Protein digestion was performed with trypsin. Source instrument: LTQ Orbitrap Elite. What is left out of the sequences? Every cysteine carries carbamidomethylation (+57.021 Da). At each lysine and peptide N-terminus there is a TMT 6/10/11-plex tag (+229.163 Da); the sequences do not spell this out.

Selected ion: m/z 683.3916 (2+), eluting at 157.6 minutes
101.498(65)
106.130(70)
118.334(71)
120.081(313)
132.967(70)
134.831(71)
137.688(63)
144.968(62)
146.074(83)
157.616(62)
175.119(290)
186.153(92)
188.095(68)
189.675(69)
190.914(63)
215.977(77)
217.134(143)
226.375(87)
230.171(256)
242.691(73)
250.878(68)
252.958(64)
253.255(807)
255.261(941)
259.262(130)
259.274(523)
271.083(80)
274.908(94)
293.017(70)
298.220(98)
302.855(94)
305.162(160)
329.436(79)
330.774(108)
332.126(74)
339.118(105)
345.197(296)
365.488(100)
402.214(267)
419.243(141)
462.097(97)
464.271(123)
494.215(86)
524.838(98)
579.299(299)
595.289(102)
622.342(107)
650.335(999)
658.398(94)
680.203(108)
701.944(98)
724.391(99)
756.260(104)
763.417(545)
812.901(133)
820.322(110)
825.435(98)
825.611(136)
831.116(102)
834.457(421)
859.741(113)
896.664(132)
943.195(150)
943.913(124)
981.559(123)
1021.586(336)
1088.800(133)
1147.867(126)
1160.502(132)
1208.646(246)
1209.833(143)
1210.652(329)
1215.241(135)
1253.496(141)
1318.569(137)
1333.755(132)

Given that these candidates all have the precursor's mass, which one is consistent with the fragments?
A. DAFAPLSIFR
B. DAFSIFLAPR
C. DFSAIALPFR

DFSAIALPFR, candidate C. Matched b and y ions: 3 for A, 5 for B and 8 for C.

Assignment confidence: firm, 99%
Fragment ions: y_1 +R (175.119), y_3 +PF (419.243), y_9 (1021.586), b_1 +D (345.197), b_3 +FS (579.299), b_4 +A (650.335), b_5 +I (763.417), b_6 +A (834.457), y_2-NH3 (305.162), y_3-NH3 (402.214), a_2 (464.271), a_4 (622.342), imm F (120.081), cleaved tag (230.171)